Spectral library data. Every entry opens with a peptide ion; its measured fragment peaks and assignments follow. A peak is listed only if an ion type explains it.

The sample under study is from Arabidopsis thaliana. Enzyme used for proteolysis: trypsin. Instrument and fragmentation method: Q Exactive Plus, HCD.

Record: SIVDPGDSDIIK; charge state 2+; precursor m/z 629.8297
129.102,20 <y1-H2O>;
130.086,5 <y1-NH3>;
147.113,9 <y1>;
155.081,4 <internal-PG>;
173.128,100 <a2>;
183.113,3 <b2-H2O>;
201.123,45 <b2>;
260.197,4 <y2>;
270.108,6 <internal-DPG>;
316.150,3 <internal-SDI>;
373.280,4 <y3>;
422.723,12 <y8^2>;
472.167,17 <internal-PGDSD>;
575.342,6 <y5>;
585.247,7 <internal-PGDSDI>;
690.369,3 <y6>;
747.390,8 <y7>;
844.439,29 <y8>;
959.468,4 <y9>
Match confidence: high

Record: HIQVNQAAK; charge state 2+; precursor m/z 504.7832
101.072,8 <immonium Q>;
110.072,100 <immonium H>;
129.103,28 <y1-H2O>;
130.087,16 <y1-NH3>;
147.113,22 <y1>;
200.139,3 <y2-H2O>;
214.120,3 <internal-VN>;
218.150,11 <y2>;
223.156,69 <a2>;
228.135,3 <internal-QV>;
242.150,4 <internal-IQ>;
243.109,9 <internal-NQ>;
251.150,26 <b2>;
289.188,6 <y3>;
296.665,8 <b5^2>;
314.147,5 <internal-NQA>;
342.178,9 <internal-QVN>;
352.180,4 <b6-NH3^2>;
360.695,8 <b6^2>;
361.199,21 <b3-H2O>;
379.209,8 <b3>;
385.182,3 <internal-NQAA>;
400.217,3 <y4-NH3>;
417.247,3 <y4>;
470.235,3 <internal-QVNQ>;
478.279,9 <b4>;
531.289,7 <y5>;
592.322,12 <b5>;
630.362,6 <y6>;
720.379,7 <b6>;
741.389,11 <y7-NH3>;
758.415,14 <y7>;
791.414,4 <b7>;
871.504,8 <y8>
Match confidence: high

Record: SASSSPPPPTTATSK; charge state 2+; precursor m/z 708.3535
129.102,9 <y1-H2O>;
131.082,28 <a2>;
147.112,6 <y1>;
157.097,7 <internal-SP-CO>;
159.076,51 <b2>;
167.118,8 <internal-PP-CO>;
173.092,4 <internal-TA>;
185.092,7 <internal-SP>;
195.113,17 <internal-PP>;
228.097,18 <b3-H2O>;
234.145,5 <y2>;
246.109,20 <b3>;
315.130,14 <b4-H2O>;
335.195,4 <y3>;
353.188,4 <y7^2>;
401.718,35 <y8^2>;
402.161,7 <b5-H2O>;
420.170,4 <b5>;
450.244,49 <y9^2>;
498.771,48 <y10^2>;
608.319,4 <y6>;
687.368,4 <y7-H2O>;
705.376,21 <y7>;
784.414,11 <y8-H2O>;
802.431,100 <y8>;
899.482,82 <y9>;
978.518,5 <y10-H2O>;
996.536,85 <y10>;
1083.560,7 <y11>
Match confidence: high